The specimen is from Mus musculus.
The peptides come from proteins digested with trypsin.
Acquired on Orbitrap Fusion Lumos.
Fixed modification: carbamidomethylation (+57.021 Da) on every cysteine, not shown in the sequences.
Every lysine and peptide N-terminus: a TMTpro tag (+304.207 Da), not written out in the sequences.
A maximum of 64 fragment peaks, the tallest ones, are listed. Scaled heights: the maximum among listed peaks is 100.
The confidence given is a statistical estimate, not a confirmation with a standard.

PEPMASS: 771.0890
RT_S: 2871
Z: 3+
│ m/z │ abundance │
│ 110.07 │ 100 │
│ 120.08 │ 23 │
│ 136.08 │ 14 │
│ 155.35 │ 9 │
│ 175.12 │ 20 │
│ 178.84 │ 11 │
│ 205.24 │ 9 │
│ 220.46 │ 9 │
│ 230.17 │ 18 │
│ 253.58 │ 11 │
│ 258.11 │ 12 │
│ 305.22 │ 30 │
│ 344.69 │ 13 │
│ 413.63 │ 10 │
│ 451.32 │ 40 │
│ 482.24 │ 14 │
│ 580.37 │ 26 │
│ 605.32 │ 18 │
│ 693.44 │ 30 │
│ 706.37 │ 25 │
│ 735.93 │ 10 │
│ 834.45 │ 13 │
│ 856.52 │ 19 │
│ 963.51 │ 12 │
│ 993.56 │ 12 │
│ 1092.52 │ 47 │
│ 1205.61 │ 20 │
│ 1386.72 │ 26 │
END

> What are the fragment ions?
{"451.32": "y1 +K", "580.37": "y2 +E", "856.52": "y4 +YL", "605.32": "b3 +DNA", "706.37": "b4 +T", "1092.52": "b7 +QEE", "1205.61": "b8 +I", "258.11": "int QE", "110.07": "H immonium", "136.08": "Y immonium", "305.22": "whole tag"}

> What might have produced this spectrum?
* DNATQEEILHYLEK, probability 0.99

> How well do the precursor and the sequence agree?
The calculated m/z is 771.0857, so the error is +4.3 ppm.